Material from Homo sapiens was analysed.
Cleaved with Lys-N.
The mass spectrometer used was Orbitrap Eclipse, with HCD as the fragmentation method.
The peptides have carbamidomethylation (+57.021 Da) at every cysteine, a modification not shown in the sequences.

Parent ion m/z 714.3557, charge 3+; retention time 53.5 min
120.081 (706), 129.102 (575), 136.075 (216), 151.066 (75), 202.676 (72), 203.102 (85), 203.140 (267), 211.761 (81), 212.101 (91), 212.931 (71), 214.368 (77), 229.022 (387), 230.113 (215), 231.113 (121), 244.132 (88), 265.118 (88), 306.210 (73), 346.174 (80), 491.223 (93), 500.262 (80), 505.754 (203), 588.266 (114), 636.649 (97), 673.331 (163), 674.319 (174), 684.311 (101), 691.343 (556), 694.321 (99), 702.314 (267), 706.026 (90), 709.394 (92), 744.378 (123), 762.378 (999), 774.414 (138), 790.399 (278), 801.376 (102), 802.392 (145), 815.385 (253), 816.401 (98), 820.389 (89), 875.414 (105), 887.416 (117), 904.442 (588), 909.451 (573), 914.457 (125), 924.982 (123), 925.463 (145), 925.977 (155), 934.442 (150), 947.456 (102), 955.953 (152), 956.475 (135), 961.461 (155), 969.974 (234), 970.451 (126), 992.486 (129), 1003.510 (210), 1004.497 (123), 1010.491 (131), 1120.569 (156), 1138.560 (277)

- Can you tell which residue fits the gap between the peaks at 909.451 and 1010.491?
  Observed 101.040, residue mass 101.048, matched to threonine (T).

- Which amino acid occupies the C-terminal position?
  It is alanine (A).

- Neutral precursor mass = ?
  Computed: 2140.045 Da. Method: (m/z − 1.00728) × 3.

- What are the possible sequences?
  KTCTTVAFTQVNSEDKGALA (99%)

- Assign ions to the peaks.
  120.081 = imm. F; 203.102 = int(TT); 203.140 = y2; 230.113 = int(TQ); 244.132 = int(DK); 346.174 = b6++; 491.223 = b4; 505.754 = b9++; 673.331 = b6-H2O; 674.319 = b6-NH3; 691.343 = b6; 744.378 = b7-H2O; 762.378 = b7; 790.399 = y8; 887.416 = y9-NH3; 904.442 = y9; 909.451 = b8; 934.442 = b17++; 947.456 = y18-H2O++; 956.475 = y18++; 961.461 = b18-NH3++; 969.974 = b18++; 992.486 = b9-H2O; 1003.510 = y10; 1010.491 = b9; 1138.560 = b10

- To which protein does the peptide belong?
  Large ribosomal subunit protein eL8 (RPL7A, P62424), residues 197 to 216.

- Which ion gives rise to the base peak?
  The ion observed at m/z 762.378 is b7. It represents the first 7 residues (KTCTTVA), charge 1+.

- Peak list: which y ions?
  y2, y8, y9, y10 and y18.

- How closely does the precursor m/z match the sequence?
  Calculation gives m/z 714.3563, hence an error of -0.8 ppm.